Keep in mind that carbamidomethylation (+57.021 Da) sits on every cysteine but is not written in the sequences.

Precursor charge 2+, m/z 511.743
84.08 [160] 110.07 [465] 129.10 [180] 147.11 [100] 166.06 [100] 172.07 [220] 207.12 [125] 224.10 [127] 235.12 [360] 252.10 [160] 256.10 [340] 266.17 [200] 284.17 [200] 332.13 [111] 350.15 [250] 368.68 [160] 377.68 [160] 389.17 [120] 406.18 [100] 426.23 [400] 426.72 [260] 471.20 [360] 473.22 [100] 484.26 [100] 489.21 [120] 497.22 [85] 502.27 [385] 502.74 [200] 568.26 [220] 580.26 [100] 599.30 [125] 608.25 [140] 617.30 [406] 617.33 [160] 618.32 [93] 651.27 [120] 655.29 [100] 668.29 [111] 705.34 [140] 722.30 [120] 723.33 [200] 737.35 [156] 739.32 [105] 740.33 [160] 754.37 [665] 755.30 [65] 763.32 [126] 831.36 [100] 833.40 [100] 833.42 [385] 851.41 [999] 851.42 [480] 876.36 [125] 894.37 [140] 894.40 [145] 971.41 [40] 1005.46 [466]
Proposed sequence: GNPHDFAHK (confidence 0.99)
Modifications: none
Molecular formula: C45H63N15O13
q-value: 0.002
Fragment annotation:
851.41: y7
754.37: y6
110.07: imm. H
617.30: y5
502.27: y4
471.20: internal HDFA
172.07: b2
284.17: y2
502.74: p-H2O++
129.10: y1-H2O
252.10: b3-NH3
368.68: y6-H2O++
377.68: y6++
737.35: y6-NH3
876.36: b8
599.30: y5-H2O
722.30: b7-NH3
739.32: b7
147.11: y1
406.18: b4
484.26: y4-H2O
833.40: y7-H2O

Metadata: Sample conditions: organism: Helicobacter pylori. Digestion protease: trypsin.